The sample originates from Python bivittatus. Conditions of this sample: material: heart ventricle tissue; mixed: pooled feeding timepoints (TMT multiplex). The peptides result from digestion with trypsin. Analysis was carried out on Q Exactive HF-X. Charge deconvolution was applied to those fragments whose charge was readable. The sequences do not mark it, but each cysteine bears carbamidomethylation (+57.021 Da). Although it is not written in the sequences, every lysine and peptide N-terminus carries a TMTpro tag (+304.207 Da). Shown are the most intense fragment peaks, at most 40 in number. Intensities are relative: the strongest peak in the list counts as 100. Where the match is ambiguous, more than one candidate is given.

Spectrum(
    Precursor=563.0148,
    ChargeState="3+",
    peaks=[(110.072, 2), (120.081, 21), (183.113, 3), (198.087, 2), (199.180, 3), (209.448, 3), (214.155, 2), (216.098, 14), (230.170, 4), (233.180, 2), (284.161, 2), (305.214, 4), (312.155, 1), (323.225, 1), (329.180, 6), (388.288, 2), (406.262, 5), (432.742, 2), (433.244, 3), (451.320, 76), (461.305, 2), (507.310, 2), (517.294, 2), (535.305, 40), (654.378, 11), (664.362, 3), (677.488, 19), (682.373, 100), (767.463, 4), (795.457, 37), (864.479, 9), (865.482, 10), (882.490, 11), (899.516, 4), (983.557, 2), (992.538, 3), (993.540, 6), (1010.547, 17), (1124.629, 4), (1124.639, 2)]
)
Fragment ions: y1 (451.320), y3 (677.488), b1 (406.262), b2 (535.305), b3 (682.373), b4 (795.457), b5 (882.490), b6 (1010.547), b2-H2O (517.294), b3-H2O (664.362), b5-H2O (864.479), b6-H2O (992.538), a2 (507.310), a3 (654.378), a4 (767.463), int SQ-H2O (198.087), int SQ (216.098), int LSQ (329.180), immonium F (120.081), cleaved tag (305.214)
Sequence: TEFLSQLIK - 99%
PTMs: only the fixed ones | Formula: C66[13C]14H133N13[15N]4O21 | Observed mass: 1686.023 Da | Order not shown by the fragments: none